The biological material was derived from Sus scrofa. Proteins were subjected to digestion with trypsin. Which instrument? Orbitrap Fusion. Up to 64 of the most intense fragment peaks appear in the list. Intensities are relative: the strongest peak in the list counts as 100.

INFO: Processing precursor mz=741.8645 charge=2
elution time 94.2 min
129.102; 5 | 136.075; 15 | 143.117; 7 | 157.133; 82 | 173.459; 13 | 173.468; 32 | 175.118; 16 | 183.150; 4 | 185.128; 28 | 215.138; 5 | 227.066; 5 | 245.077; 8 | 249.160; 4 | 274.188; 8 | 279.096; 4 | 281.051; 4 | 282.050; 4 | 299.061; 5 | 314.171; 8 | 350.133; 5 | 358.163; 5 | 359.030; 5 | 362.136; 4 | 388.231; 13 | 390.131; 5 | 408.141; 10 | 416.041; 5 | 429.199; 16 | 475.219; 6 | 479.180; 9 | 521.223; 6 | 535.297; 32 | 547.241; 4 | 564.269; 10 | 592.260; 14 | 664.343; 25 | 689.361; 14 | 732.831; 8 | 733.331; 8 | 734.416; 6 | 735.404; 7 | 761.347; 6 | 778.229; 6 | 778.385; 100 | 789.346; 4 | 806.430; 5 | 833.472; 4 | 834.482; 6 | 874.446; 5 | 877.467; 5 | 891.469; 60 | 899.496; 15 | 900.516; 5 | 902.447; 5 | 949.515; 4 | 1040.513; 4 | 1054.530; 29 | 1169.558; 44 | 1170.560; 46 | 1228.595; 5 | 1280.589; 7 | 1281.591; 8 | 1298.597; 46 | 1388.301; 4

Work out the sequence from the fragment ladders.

At charge 2+, a precursor m/z of 741.8645 gives a neutral mass of 1481.714 Da.

y-ion series, C-terminus onward, starting at 19.018 (water plus a proton):
y1 175.118: +156.100 = R
y2 274.188: +99.070 = V
y3 388.231: +114.043 = N
y4 535.297: +147.066 = F
y5 664.343: +129.046 = E
y6 778.385: +114.042 = N
y7 891.469: +113.084 = L/I
y8 1054.530: +163.061 = Y
y9 1169.558: +115.028 = D
y10 1298.597: +129.039 = E
From the last y ion to the whole peptide (MH+): 184.12 = maybe A + L/I; order not shown

Here is the b series, read from the N-terminus and starting from a proton (1.007):
b2 185.128: +184.121 = maybe A + L/I; order not shown
b3 314.171: +129.043 = E
b4 429.199: +115.028 = D
b5 592.260: +163.061 = Y

From these steps alone: {184.121}EDYLNEFNVR. L is written for L/I.

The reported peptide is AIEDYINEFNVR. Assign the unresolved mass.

AI accounts for the 184.121 gap (calc. 184.121).
Peptide mass: 1481.715 Da (calculated).

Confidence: almost certain, 99%
Fragment ions: 175.118 [y_1]; 274.188 [y_2]; 388.231 [y_3]; 535.297 [y_4]; 664.343 [y_5]; 778.385 [y_6]; 891.469 [y_7]; 1054.530 [y_8]; 1169.558 [y_9]; 1298.597 [y_10]; 185.128 [b_2]; 314.171 [b_3]; 429.199 [b_4]; 592.260 [b_5]; 874.446 [y_7-NH3]; 1280.589 [y_10-H2O]; 157.133 [a_2]; 564.269 [a_5]; 227.066 [internal-ED-H2O]; 245.077 [internal-ED]; 279.096 [internal-DY]; 358.163 [internal-IED]; 390.131 [internal-EDY-H2O]; 408.141 [internal-EDY]; 521.223 [internal-IEDY]; 136.075 [imm. Y]; 1170.560 [y_9 13C]; 1281.591 [y_10-H2O 13C]